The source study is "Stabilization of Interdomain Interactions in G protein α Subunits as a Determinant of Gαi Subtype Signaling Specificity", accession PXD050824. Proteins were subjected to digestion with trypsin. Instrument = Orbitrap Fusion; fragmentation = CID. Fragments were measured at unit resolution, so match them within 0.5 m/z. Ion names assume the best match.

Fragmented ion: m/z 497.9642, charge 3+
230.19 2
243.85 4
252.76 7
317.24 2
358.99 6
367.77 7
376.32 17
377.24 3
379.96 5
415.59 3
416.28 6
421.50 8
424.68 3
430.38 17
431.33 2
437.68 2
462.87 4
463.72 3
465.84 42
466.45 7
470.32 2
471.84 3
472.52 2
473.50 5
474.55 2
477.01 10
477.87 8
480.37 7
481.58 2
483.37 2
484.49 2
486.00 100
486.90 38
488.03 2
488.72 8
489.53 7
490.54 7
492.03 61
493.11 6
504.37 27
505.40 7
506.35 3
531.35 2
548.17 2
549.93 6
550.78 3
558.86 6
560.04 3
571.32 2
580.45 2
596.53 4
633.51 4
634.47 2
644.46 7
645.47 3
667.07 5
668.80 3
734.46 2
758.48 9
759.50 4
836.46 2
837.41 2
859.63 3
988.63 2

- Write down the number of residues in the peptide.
  Residue count: 9.

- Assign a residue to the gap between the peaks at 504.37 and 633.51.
  A difference of 129.14 is observed; it matches glutamate (E), residue mass 129.04.

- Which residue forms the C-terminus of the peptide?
  That is lysine (K).

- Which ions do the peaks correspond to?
  367.77 = y4(2+), 376.32 = y1, 377.24 = y1 M+1, 421.50 = b6-H2O(2+), 430.38 = b2 or b6(2+), 486.00 = b7-H2O(2+), 492.03 = p-H2O(3+), 504.37 = y2, 505.40 = y2 M+1, 531.35 = b3, 558.86 = b8(2+), 633.51 = y3, 634.47 = y3 M+1, 644.46 = b4, 645.47 = b4 M+1, 734.46 = y4, 758.48 = b5, 759.50 = b5 M+1, 859.63 = b6, 988.63 = b7

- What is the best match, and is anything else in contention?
  (tmt)-TVTINTEQK(tmt) (0.99)

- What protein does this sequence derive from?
  Myosin light chain kinase, smooth muscle (MYLK, Q15746), residues 1451 to 1459.

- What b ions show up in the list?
  b3, b4, b5, b6, b7 and b8.